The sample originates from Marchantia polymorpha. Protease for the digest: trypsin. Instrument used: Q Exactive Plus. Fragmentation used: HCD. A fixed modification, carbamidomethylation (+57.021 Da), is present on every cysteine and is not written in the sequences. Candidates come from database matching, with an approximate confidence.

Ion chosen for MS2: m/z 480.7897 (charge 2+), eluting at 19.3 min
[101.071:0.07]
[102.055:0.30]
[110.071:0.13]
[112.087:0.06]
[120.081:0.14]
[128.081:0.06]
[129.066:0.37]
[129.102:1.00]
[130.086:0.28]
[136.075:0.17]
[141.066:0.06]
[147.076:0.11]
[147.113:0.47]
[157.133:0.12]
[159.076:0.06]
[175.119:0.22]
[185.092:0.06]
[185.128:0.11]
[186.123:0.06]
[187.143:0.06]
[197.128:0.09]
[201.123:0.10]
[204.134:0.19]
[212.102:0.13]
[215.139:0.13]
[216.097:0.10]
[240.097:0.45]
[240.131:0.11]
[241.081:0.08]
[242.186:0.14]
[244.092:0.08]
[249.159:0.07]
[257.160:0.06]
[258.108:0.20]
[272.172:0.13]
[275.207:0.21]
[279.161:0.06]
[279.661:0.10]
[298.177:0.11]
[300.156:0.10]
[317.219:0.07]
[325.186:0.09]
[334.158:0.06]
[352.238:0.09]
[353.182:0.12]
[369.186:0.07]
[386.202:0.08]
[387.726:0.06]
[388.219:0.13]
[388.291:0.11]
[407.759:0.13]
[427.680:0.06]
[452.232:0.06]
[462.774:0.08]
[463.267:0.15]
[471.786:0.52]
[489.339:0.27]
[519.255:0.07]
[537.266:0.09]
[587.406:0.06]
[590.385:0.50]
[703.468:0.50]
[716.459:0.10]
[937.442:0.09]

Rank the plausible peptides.
* EQLTTLKK (prob. 0.99)

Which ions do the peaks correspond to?
ion	m/z
imm(Q)	101.071
a1	102.055
y1-H2O	129.102
y1-NH3	130.086
y1	147.113
int(LT-CO)	187.143
int(LT-H2O)	197.128
int(LT)	215.139
b2-H2O	240.097
b2-NH3	241.081
int(LK)	242.186
b2	258.108
y2	275.207
y6 2+	352.238
b3-H2O	353.182
y3	388.291
y7-NH3 2+	407.759
parent-H2O 2+	471.786
y4	489.339
y5	590.385
y6	703.468